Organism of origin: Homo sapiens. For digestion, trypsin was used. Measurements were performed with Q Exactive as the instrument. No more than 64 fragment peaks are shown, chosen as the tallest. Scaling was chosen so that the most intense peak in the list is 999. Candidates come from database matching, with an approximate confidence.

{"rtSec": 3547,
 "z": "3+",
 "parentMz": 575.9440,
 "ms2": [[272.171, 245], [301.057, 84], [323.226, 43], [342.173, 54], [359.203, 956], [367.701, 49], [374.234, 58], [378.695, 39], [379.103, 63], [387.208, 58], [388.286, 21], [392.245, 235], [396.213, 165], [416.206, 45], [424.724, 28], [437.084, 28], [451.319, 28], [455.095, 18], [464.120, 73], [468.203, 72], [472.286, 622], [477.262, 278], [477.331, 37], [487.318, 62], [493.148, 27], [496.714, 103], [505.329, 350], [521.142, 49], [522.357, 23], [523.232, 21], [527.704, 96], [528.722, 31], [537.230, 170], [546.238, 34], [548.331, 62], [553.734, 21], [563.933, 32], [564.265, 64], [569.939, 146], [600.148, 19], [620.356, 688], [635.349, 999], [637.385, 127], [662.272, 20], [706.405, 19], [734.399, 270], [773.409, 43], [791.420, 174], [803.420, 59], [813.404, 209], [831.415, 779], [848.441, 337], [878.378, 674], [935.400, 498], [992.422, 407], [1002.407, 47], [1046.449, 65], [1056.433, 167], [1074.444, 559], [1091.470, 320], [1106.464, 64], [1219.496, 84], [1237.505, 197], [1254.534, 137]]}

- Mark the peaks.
  y2: 272.171
internal GY[Phospho]: 301.057
y3-NH3: 342.173
y3: 359.203
b1: 392.245
internal GY[Phospho]Y: 464.120
y7++: 468.203
y4: 472.286
a2: 477.331
b2-H2O: 487.318
y8++: 496.714
b2: 505.329
internal GGY[Phospho]Y: 521.142
y9++: 553.734
precursor-H2O+++: 569.939
b3: 620.356
y5: 635.349
a4: 706.405
b4: 734.399
b5-H2O: 773.409
b5: 791.420
b6-NH3: 831.415
b6: 848.441
y6: 878.378
y7: 935.400
y8: 992.422
b7-NH3: 1074.444
b7: 1091.470
y9: 1106.464
b8-NH3: 1237.505
b8: 1254.534

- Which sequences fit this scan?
  [TMTpro]-SLDNGGY[Phospho]YISPR
Posterior probability: 0.99

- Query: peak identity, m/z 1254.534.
  At m/z 1254.534: b8, corresponding to the first 8 residues (SLDNGGYY), charge 1+.

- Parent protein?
  Tyrosine-protein kinase Lyn (LYN, P07948), residues 187 to 198.

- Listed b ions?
  b1, b2, b3, b4, b5, b6, b7 and b8.

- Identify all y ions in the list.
  y2, y3, y4, y5, y6, y7, y8 and y9.